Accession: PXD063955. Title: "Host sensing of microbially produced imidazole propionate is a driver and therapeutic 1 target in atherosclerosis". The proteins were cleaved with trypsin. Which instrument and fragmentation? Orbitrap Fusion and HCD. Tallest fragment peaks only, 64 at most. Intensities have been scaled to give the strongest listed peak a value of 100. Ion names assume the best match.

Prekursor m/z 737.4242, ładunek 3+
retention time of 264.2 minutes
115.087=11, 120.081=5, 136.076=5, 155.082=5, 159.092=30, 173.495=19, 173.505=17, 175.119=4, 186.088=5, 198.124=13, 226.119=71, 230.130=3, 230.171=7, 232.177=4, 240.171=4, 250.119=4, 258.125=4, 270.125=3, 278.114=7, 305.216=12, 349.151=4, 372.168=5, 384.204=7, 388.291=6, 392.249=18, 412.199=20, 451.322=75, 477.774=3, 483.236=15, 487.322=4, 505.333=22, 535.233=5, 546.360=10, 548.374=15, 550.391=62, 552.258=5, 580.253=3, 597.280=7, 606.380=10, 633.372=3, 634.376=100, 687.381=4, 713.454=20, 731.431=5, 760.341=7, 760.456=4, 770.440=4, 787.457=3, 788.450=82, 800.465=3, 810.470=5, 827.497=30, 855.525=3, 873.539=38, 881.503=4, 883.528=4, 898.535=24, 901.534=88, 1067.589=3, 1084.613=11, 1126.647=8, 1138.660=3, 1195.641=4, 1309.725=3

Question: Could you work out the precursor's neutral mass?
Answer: That works out to 2209.251 Da: (m/z − 1.00728) × 3.

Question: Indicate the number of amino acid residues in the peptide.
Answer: Peptide length = 14 residues.

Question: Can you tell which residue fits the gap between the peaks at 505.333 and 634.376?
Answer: With a residue mass of 129.043, glutamate (E) matches the gap of 129.043.

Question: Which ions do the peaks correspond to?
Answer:
mz,ion
451.322,y1
550.391,y2
713.454,y3
827.497,y4
898.535,y5
1084.613,y6
1309.725,y8
392.249,b1
505.333,b2
634.376,b3
731.431,b4
788.450,b5
901.534,b6
1126.647,b8
810.470,y4-NH3
881.503,y5-NH3
1067.589,y6-NH3
1195.641,y7-NH3
487.322,b2-H2O
770.440,b5-H2O
883.528,b6-H2O
606.380,a3
760.456,a5
873.539,a6
155.082,int PG
186.088,int AN
198.124,int PQ-CO
226.119,int PQ
230.130,int WA-CO
250.119,int NY-CO
258.125,int WA
278.114,int NY
349.151,int ANY
372.168,int WAN
412.199,int PQW
483.236,int PQWA
535.233,int WANY
597.280,int PQWAN
760.341,int PQWANY
136.076,immonium Y
159.092,immonium W
305.216,cleaved tag

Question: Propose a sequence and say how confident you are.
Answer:
#1 [+304.2071]-SLEPGIPQWANYVK[+304.2071]	confident

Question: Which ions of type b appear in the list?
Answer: b1, b2, b3, b4, b5, b6 and b8.

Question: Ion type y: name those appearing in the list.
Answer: y1, y2, y3, y4, y5, y6 and y8.

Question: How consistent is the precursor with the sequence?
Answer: The calculated m/z is 737.4204, so the error is +5.2 ppm.